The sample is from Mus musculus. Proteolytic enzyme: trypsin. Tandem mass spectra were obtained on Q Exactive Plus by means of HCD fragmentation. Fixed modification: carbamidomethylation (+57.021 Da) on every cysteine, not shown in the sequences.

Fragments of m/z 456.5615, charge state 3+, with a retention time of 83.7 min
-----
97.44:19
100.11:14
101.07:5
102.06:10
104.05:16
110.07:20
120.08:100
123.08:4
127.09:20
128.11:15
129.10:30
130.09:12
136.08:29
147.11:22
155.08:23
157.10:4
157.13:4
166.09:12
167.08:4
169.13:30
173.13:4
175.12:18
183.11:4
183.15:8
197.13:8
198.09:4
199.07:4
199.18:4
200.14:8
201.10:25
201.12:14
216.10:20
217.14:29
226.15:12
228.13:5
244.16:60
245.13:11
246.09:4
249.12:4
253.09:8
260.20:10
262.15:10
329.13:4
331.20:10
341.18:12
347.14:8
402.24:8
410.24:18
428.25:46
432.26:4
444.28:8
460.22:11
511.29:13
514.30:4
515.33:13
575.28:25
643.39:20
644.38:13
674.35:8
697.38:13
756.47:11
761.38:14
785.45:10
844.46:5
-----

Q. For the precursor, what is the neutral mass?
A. Neutral mass: 1366.663 Da; formula: (m/z − 1.00728) × 3.

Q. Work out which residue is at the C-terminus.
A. K (lysine).

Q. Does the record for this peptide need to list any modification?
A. Yes, the peptide is modified: oxidation on M8.

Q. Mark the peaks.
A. y1 (147.11) | y2 (244.16) | y3 (331.20) | y4 (428.25) | y5 (575.28) | y6 (674.35) | y7 (761.38) | b2 (245.13) | b4 (460.22) | y1-H2O (129.10) | y1-NH3 (130.09) | y2-H2O (226.15) | y3-H2O^2+ (157.10) | y4-H2O (410.24) | y5-CH4SO (511.29) | y7-CH4SO (697.38) | y8-CH4SO (844.46) | a2 (217.14) | NT-H2O internal (198.09) | NT internal (216.10) | MN internal (246.09) | TF internal (249.12) | MNT-H2O internal (329.13) | MNT internal (347.14) | Imm-M (104.05) | Imm-F (120.08)

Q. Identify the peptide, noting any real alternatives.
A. IMNTFSVM[+15.9949]PSPK (0.99)